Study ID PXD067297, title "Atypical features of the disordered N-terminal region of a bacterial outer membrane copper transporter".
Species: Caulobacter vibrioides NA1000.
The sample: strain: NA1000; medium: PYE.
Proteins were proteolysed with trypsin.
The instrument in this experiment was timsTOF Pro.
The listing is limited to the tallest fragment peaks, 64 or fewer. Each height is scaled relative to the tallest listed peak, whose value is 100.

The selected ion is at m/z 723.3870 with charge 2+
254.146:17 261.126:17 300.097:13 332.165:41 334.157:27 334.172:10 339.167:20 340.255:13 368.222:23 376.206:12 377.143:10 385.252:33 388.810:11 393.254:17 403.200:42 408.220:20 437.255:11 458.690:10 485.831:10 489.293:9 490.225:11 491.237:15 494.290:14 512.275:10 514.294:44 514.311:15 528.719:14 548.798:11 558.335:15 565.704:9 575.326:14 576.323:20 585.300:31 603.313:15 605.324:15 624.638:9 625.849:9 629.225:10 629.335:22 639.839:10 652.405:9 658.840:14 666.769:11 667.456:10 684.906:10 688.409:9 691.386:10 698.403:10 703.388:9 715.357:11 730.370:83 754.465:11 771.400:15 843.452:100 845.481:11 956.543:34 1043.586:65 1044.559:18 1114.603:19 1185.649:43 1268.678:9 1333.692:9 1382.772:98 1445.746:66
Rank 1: LM(+15.99)AASLLTDEPLR
Chance of being right: 0.99
Molecular formula: C62H108N16O21S; Share of listed intensity explained: 49%; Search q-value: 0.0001; Protein: UDP-N-acetylglucosamine 1-carboxyvinyltransferase (murA, B8GZB1); Taxon: Caulobacter vibrioides; Neutral mass: 1444.759 Da; Order not fixed by the main ion series: L1-M2, P11-R13
Explained peaks: [(843.45, "y7"), (730.37, "y6"), (1043.59, "y9"), (514.29, "y4"), (1185.65, "y11"), (403.20, "b4"), (332.17, "b3"), (956.54, "y8"), (385.25, "y3"), (585.30, "b6-H2O"), (368.22, "y3-NH3"), (629.34, "y5"), (1114.60, "y10"), (261.13, "b2"), (603.31, "b6"), (548.80, "y10-H2O++"), (490.23, "b5"), (691.39, "prec-CH4SO++"), (698.40, "b7-H2O"), (1268.68, "y12-CH4SO")]